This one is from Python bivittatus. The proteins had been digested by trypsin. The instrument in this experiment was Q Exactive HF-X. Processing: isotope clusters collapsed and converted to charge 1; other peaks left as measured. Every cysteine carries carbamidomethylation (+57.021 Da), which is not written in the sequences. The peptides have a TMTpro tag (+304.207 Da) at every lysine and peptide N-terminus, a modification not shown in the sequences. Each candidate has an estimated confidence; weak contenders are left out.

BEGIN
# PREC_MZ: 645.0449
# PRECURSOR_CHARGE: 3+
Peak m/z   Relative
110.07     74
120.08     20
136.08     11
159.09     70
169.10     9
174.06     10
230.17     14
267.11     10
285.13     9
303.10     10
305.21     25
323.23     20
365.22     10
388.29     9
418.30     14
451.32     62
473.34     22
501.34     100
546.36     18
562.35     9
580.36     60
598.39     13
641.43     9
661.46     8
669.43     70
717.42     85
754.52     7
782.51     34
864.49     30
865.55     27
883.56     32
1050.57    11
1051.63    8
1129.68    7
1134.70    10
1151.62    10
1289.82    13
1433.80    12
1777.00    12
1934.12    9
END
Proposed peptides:
#1 PVPAITWFHEK | 99%
PTMs: only the fixed ones
Precursor error: +0.5 ppm
Bonds covered: 9 of 10
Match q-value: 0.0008
Organism: Python bivittatus
Precursor neutral mass: 1932.113 Da
Interpreted peaks: imm H 110.07, imm F 120.08, imm W 159.09, internal PA 169.10, internal HE 267.11, internal FH 285.13, tag ion 305.21, y1 451.32, a2 473.34, b2 501.34, y2-18 562.35, y2 580.36, b3 598.39, a4 641.43, b4 669.43, y3 717.42, a5 754.52, b5 782.51, y4 864.49, b6-18 865.55, b6 883.56, y5 1050.57, b7-18 1051.63, y6 1151.62